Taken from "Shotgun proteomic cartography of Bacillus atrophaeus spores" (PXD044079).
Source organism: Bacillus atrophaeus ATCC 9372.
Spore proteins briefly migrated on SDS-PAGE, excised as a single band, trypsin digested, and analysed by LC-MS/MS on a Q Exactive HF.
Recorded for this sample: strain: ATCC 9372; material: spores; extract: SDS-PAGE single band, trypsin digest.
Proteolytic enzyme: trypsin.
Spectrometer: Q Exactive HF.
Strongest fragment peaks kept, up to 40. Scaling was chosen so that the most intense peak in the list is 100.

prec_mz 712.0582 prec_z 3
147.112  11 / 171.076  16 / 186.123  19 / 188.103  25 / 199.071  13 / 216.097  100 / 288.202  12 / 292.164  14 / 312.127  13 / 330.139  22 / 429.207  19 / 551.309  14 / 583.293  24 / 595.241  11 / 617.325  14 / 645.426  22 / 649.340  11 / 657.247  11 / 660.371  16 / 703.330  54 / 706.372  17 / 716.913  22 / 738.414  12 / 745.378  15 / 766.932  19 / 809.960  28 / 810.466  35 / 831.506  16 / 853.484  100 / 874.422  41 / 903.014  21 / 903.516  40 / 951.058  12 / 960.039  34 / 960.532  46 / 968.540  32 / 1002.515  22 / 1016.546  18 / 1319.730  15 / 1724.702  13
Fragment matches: 147.112 (y1), 645.426 (y6), 968.540 (y9), 1319.730 (y12), 660.371 (y12++), 716.913 (y13++), 809.960 (y15++), 853.484 (y16++), 903.014 (y17++), 960.039 (y18++), 216.097 (b2), 330.139 (b3), 429.207 (b4), 745.378 (b14++), 199.071 (b2-NH3), 312.127 (b3-H2O), 188.103 (a2), 706.372 (p-NH3+++), 186.123 (int(KG)), 810.466 (y15++ 13C), 903.516 (y17++ 13C), 960.532 (y18++ 13C)
Interpretation: NTNVSSVITHLHADKGTLVK [99%]
Mods: none
Chemical formula: C92H156N28O30
Precursor error: -0.7 ppm
Share of listed intensity explained: 67%
Bond coverage: 9 of 19
Protein: histidine kinase (BATR1942_12335, A0ABM5LZR2)
Position in protein: 95-114
Taxon: Bacillus atrophaeus
Precursor neutral mass: 2133.153 Da
Stretches of unproven order: N1-T2, S6-V7, T9-L11, H12-D14, K15-V19